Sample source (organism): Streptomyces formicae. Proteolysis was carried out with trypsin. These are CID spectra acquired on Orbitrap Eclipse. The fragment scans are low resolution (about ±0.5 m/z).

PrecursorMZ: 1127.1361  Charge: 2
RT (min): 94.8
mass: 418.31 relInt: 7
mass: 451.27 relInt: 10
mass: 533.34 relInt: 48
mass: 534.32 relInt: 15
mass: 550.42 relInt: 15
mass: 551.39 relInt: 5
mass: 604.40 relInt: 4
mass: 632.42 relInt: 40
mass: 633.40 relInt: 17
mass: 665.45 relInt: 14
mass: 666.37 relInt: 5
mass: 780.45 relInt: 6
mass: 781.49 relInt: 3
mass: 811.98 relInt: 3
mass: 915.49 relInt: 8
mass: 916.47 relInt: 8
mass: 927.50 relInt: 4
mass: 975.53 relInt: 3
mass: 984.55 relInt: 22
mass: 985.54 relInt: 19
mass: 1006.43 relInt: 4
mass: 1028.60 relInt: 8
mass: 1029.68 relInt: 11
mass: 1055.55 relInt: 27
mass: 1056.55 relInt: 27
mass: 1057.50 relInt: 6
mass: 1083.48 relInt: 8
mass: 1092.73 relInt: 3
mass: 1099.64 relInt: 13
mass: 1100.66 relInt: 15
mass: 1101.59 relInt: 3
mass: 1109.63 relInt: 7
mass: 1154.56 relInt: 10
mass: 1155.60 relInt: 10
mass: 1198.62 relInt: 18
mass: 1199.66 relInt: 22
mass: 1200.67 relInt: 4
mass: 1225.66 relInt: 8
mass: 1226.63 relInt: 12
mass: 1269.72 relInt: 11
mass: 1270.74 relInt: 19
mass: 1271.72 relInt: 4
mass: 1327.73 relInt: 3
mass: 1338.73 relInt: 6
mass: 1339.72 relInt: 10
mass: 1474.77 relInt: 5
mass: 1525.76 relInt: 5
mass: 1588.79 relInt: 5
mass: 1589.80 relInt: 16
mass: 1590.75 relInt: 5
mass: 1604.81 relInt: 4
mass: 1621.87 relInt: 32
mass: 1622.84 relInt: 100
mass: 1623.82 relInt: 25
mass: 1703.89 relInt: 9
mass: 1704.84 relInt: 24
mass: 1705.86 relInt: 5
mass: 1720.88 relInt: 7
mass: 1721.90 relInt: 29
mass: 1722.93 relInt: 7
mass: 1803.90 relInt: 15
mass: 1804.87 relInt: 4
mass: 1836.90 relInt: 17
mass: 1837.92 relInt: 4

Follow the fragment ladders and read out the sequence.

A neutral mass of 2252.258 Da follows from the precursor at m/z 1127.1361 with charge 2+.

We read the y series from the C-terminus, starting from water plus a proton (19.018):
y1 451.27: +432.25 = K(+304.21)
y2 550.42: +99.15 = V
y3 665.45: +115.03 = D
y4 780.45: +115.00 = D
y5 927.50: +147.05 = F
y6 984.55: +57.05 = G
y7 1055.55: +71.00 = A
y8 1154.56: +99.01 = V
y9 1225.66: +71.10 = A
y10 1338.73: +113.07 = L/I
y 1621.87: +283.14 = a gap that could be P + W
y 1720.88: +99.01 = V
From the last y ion to the intact peptide (MH+): 532.38 = a gap that could be D + L/I, or E + V, or M + P, or N + N, after taking off the terminal +304.21

Stepping through the b ions from the N-terminus, beginning from a proton (1.007):
b1 418.31: +417.30 = L/I with the terminal +304.21
b2 533.34: +115.03 = D
b3 632.42: +99.08 = V
b 915.49: +283.07 = a gap that could be P + W
b 1028.60: +113.11 = L/I
b 1099.64: +71.04 = A
b 1198.62: +98.98 = V
b 1269.72: +71.10 = A
b 1588.79: +319.07 = a gap that could be R + Y
b 1703.89: +115.10 = D
From: last b ion; to: whole peptide (MH+ - H2O); difference: 531.36 = a gap that could be K(+304.21) + V

That gives (+304.21)-LDV(283.07 Da)LAVAGFDDVK(+304.21); these steps do not settle the rest. Mass does not tell L from I, so L stands for either.

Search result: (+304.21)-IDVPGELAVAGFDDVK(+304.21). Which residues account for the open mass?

283.07 Da is PGE, whose residues add up to 283.117.
Peptide mass: 2252.255 Da (calculated).

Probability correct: 99%
Fragment annotation: {"b1": 418.31, "y1": 451.27, "b2": 533.34, "b2 isotope": 534.32, "y2": 550.42, "y2 isotope": 551.39, "a3": 604.40, "b3": 632.42, "b3 isotope": 633.40, "y3": 665.45, "y3 isotope": 666.37, "y4": 780.45, "y4 isotope": 781.49, "b6": 915.49, "y5": 927.50, "y6": 984.55, "b7": 1028.60, "y7": 1055.55, "b8": 1099.64, "y8": 1154.56, "b9": 1198.62, "y9": 1225.66, "b10": 1269.72, "y10": 1338.73, "b13": 1588.79, "y13-17": 1604.81, "y13": 1621.87, "b14": 1703.89, "y14": 1720.88}